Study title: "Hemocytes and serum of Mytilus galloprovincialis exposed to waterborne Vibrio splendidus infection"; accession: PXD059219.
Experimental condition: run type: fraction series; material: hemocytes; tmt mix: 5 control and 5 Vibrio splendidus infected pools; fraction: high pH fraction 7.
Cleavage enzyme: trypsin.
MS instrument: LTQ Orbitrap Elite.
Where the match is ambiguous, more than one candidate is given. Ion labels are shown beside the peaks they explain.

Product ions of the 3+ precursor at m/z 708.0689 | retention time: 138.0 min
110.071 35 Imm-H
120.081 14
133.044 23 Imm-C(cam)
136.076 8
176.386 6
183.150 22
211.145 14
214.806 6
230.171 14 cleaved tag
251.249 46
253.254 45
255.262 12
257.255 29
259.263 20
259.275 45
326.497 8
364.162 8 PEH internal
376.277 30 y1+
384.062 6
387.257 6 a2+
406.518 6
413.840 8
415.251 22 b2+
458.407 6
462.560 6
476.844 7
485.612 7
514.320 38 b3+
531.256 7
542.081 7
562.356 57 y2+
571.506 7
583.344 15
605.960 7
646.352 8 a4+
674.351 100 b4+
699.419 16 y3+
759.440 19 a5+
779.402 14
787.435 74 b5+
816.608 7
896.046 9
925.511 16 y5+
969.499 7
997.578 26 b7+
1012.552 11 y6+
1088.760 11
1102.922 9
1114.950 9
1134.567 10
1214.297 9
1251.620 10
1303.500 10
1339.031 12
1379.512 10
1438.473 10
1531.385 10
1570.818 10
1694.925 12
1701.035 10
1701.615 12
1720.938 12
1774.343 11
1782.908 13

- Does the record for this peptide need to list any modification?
  Yes, namely a TMT 6/10/11-plex tag on the N-terminus, carbamidomethylation on C4 and a TMT 6/10/11-plex tag on K14.

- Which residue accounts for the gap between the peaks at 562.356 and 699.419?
  A difference of 137.063 is observed; it matches histidine (H), residue mass 137.059.

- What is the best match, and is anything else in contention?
  [+229.1629]-GQVC[+57.0215]LPIISPEHWK[+229.1629]
Assignment confidence: high, 99%
Not ruled out: nothing close

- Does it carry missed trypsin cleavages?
  Zero missed sites.

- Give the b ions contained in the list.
  b2, b3, b4, b5 and b7.